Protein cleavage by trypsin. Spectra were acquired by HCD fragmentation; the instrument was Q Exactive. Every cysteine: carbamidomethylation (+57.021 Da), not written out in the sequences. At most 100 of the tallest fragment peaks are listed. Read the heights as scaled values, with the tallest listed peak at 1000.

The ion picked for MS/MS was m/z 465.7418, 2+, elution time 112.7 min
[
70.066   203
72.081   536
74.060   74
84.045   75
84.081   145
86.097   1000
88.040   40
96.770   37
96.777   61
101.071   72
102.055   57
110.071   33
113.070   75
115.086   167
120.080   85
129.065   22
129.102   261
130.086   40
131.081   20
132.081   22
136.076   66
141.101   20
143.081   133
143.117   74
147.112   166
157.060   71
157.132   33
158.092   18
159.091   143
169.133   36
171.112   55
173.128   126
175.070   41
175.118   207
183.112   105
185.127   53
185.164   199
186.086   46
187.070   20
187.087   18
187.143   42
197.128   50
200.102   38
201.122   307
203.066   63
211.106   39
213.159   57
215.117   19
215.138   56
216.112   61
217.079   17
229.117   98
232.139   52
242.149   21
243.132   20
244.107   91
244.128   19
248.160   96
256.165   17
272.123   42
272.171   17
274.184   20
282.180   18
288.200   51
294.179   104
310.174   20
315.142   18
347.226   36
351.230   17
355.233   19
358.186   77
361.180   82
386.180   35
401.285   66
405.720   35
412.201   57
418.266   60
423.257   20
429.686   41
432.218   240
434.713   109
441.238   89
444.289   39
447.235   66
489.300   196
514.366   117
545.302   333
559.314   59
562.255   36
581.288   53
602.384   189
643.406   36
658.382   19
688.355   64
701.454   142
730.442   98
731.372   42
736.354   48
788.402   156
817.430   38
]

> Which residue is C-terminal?
Arginine [R].

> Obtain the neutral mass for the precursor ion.
929.469 Da. Working: subtract the proton mass 1.00728 from the m/z, then multiply by 2.

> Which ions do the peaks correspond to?
84.045  Imm-E-H2O
86.097  Imm-L/I
102.055  Imm-E
115.086  a2
143.081  b2
158.092  y1-NH3
159.091  Imm-W
175.118  y1
200.102  b3
242.149  int(LAG)
315.142  int(AGW)
358.186  a4
361.180  y3
386.180  b4
432.218  y4
545.302  y5
788.402  y7

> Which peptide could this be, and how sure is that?
1. AAGWLAGER	99%
Apparently also in the isolation window: EVVLAAVTK, charge 2, m/z 465.29; its peaks: y1 147.112, b2 229.117, y2 248.160, y3 347.226, y4 418.266, y5 489.300, y6 602.384, y7 701.454